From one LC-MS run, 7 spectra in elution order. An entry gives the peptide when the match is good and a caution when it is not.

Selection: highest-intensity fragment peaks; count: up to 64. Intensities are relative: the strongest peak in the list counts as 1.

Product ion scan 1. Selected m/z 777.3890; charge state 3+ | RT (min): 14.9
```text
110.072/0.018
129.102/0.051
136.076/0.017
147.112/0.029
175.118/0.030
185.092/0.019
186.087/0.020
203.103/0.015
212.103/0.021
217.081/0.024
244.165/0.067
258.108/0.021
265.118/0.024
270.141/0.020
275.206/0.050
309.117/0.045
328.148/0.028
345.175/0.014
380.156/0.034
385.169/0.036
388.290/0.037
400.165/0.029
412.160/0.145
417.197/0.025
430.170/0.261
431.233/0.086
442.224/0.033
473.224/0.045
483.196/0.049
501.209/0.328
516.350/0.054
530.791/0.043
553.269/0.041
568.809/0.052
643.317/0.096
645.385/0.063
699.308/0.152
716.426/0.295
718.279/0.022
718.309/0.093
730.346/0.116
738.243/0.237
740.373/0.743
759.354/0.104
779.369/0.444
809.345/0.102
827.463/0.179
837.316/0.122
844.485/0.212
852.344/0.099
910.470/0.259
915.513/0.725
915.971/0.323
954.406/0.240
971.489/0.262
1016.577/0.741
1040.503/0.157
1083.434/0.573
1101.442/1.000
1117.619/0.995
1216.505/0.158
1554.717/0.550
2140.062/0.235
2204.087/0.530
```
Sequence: no peptide assigned
Measured neutral mass: 2329.145 Da

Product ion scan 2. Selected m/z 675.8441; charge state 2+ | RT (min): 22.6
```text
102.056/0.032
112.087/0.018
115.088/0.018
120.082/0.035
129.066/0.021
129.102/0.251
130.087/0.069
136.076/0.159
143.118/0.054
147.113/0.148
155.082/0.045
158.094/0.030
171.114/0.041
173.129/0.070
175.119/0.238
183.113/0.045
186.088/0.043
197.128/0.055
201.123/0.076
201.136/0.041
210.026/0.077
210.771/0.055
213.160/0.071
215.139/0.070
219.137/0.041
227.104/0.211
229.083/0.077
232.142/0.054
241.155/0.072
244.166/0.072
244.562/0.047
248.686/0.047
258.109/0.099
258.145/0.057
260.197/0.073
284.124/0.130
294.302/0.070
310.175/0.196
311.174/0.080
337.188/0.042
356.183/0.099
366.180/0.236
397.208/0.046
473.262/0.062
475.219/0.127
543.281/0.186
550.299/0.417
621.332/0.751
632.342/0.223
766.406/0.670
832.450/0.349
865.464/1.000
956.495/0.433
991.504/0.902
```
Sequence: none found
Measured neutral mass: 1349.674 Da

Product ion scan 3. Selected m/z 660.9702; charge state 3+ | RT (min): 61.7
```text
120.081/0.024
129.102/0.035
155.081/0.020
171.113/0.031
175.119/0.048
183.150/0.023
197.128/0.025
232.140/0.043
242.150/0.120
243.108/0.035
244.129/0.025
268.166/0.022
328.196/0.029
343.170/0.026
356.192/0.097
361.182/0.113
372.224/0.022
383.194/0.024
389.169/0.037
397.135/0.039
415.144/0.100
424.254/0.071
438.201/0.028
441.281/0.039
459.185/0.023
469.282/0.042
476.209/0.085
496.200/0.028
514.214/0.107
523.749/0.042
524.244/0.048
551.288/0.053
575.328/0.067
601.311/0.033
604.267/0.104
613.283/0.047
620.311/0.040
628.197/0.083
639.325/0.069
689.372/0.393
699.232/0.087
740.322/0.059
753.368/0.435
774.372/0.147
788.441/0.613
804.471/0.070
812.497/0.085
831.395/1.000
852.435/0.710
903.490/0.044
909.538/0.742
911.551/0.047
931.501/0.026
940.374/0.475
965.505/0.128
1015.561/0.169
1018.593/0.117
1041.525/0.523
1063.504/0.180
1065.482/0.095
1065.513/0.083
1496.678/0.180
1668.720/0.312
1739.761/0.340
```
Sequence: not identified
Measured neutral mass: 1979.889 Da
A peptide near this m/z would explain some peaks: LGANIVNGLFM[Oxidation]R, 2+, precursor 660.86. Ions: b2 171.113, y1 175.119, b3 242.150, b4 356.192, y5 639.325, y6 753.368, y7 852.435

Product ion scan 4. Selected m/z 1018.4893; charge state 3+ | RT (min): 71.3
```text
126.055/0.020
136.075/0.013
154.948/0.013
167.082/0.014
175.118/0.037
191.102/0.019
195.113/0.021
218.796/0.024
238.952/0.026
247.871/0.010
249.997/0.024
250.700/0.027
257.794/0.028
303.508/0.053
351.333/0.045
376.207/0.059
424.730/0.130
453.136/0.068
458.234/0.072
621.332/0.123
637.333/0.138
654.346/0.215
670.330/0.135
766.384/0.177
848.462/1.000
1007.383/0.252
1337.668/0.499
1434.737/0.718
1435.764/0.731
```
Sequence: VRNPLDTSNFDNFDNVDLEPPPVPADR
P(correct): 60%
Measured neutral mass: 3052.446 Da
Labelled peaks:
y8	848.462
y6	654.346
y6-NH3	637.333
y8^2	424.730
y4	458.234
y7^2	376.207
y1	175.118

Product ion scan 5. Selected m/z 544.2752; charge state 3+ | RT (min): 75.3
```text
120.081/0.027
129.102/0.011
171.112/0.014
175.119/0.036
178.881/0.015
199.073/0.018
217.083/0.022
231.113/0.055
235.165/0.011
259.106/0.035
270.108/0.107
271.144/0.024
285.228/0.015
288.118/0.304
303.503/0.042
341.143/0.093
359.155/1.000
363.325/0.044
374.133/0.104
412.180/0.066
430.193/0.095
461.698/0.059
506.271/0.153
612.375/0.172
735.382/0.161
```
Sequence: DTAAAPGRARGGGFGGGR
P(correct): 85%
Modified residues: none | Calculated mass: 1629.8084 Da | Precursor error: -2.8 ppm | Measured neutral mass: 1629.804 Da
Labelled peaks:
b4	359.155
b3	288.118
b3-H2O	270.108
b5	430.193
b4-H2O	341.143
b5-H2O	412.180
y1	175.119
Imm-F	120.081
b2	217.083
b2-H2O	199.073

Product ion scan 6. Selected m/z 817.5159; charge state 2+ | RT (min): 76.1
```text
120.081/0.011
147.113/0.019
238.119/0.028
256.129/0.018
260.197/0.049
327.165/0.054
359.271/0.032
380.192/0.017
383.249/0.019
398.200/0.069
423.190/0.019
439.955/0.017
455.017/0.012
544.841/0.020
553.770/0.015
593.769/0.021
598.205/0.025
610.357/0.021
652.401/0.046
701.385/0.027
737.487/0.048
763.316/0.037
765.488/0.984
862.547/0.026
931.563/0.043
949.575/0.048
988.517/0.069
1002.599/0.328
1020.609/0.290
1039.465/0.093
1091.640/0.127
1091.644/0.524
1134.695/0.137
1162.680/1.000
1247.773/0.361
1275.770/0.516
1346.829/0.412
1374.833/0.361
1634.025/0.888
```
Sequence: none found
Measured neutral mass: 1633.017 Da

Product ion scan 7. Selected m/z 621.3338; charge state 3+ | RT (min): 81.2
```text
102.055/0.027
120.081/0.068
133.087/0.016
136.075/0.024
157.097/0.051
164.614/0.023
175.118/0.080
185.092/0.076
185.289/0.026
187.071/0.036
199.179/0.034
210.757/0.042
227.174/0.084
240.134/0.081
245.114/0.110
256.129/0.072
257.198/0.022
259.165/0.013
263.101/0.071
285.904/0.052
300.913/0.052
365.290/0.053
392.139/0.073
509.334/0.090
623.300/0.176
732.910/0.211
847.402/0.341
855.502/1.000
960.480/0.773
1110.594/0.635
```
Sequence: SPAAAGSPLAEFAAHVLPR
P(correct): 45%
Measured neutral mass: 1860.980 Da
Labelled peaks:
y10	1110.594
PAA internal	240.134
y1	175.118
b2	185.092
b3	256.129
Imm-F	120.081
a2	157.097
Imm-E	102.055

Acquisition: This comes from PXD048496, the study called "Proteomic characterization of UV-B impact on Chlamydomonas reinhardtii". The sample analysed here came from Chlamydomonas reinhardtii. The sample: material: cells, membrane-enriched pellet; treatment: control (UV-B blocked); time: 16 h; medium: High Salt Medium. Cleavage enzyme: trypsin. Recorded on Q Exactive HF.